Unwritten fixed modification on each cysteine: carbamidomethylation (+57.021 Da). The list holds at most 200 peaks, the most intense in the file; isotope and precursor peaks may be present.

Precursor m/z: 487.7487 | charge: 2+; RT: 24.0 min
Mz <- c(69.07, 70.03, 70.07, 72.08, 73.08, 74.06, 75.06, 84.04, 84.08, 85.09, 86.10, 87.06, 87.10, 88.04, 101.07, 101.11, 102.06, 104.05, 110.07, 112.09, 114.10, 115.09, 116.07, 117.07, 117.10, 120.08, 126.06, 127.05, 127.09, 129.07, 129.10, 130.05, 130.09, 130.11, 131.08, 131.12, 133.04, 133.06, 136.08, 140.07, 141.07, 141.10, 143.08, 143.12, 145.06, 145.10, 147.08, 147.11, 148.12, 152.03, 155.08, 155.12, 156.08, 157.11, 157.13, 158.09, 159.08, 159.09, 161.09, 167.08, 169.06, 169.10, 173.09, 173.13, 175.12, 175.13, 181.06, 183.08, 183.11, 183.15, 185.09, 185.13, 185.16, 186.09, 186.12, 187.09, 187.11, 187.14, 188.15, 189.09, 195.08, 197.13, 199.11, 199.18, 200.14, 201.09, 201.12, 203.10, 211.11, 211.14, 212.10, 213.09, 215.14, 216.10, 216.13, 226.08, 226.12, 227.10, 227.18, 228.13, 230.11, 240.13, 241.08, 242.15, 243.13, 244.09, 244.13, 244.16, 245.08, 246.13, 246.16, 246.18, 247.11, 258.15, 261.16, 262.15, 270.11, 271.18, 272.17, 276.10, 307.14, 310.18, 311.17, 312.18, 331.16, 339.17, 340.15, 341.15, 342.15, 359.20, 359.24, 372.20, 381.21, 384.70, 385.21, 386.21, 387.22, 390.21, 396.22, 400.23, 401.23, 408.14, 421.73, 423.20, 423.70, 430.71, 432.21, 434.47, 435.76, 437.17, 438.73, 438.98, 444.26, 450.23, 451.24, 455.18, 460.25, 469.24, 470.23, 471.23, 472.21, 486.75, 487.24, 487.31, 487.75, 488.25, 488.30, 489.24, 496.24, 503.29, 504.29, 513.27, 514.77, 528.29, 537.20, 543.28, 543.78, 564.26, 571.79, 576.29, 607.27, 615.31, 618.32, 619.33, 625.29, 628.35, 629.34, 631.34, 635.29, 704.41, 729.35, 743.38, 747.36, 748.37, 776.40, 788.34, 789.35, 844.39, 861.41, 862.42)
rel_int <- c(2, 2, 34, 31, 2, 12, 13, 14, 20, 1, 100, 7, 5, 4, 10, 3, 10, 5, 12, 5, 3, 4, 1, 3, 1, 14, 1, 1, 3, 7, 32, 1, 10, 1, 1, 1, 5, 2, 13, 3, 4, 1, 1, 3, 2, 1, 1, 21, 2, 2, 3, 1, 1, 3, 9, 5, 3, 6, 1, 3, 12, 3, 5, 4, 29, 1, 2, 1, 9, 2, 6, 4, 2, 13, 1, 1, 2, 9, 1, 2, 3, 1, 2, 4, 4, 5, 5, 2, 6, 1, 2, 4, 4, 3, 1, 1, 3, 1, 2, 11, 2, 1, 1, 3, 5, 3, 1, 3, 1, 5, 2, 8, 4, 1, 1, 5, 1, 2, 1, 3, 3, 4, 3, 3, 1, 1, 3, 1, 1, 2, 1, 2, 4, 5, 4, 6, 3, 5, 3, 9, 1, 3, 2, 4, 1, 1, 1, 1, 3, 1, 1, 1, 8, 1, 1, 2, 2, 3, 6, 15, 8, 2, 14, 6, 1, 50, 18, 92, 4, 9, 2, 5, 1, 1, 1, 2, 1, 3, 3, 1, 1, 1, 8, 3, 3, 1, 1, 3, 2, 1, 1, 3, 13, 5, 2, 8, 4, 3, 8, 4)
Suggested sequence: LNEDLQSR 0.99
Formula: C39H67N13O16; Theoretical neutral mass: 973.4829 Da; Precursor error: -0.0 ppm; Intensity explained: 25%; Backbone bonds with an ion: 7 of 7; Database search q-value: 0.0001; From protein: Coiled-coil protein (GL50803_00113677, A0A644F1V6); Position in protein: 787-794
Peaks accounted for: imm(E-H2O) at 84.04 | imm(L/I) at 86.10 | imm(N) at 87.06 | imm(L/I) isotope at 87.10 | imm(D) at 88.04 | imm(Q) at 101.07 | imm(E) at 102.06 | imm(R-NH3) at 112.09 | y1-H2O at 157.11 | y1-NH3 at 158.09 | y1 at 175.12 | a2 at 200.14 | b2-NH3 at 211.11 | b2 at 228.13 | y2 at 262.15 | b3-H2O at 339.17 | b3-NH3 at 340.15 | y3-H2O at 372.20 | y3 at 390.21 | b4-NH3 at 455.18 | y4 at 503.29 | y4 isotope at 504.29 | y5 at 618.32 | y5 isotope at 619.33 | y6-H2O at 729.35 | y6 at 747.36 | y6 isotope at 748.37 | y7-NH3 at 844.39 | y7 at 861.41 | y7 isotope at 862.42

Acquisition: Species sampled: Giardia lamblia ATCC 50803. Recorded for this sample: material: trophozoite cells; medium: TYI-S-33; strain: WB-C6; genotype: parental, metronidazole sensitive. Peptides were produced with trypsin as the protease. Acquired on Q Exactive Plus with HCD.